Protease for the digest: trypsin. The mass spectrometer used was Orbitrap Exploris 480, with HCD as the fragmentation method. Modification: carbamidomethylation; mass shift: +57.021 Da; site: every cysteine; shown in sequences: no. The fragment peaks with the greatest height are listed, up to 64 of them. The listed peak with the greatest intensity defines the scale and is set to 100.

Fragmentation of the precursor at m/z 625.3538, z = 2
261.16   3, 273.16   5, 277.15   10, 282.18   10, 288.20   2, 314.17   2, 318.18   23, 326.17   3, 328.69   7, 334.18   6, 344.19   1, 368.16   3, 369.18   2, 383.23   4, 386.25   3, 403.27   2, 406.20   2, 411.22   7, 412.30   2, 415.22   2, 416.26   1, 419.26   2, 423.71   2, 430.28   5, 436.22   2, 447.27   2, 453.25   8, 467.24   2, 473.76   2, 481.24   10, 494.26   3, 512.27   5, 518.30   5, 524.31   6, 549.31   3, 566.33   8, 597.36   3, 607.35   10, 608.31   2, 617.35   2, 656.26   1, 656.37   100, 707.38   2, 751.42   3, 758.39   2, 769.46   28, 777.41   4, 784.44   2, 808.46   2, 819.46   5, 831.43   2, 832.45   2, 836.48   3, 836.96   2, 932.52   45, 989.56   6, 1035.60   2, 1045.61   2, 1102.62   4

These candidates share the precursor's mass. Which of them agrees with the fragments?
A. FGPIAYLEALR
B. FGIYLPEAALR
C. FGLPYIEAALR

B, sequence FGIYLPEAALR. A count of matched b and y ions gives 3 for A, 10 for B and 6 for C.

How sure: 90%
Peak assignments: 288.20 -> y2, 430.28 -> y4, 656.37 -> y6, 328.69 -> y6(2+), 769.46 -> y7, 932.52 -> y8, 1045.61 -> y9, 1102.62 -> y10, 318.18 -> b3, 481.24 -> b4, 453.25 -> a4, 277.15 -> int(IY), 334.18 -> int(GIY), 369.18 -> int(PEAA), 411.22 -> int(LPEA)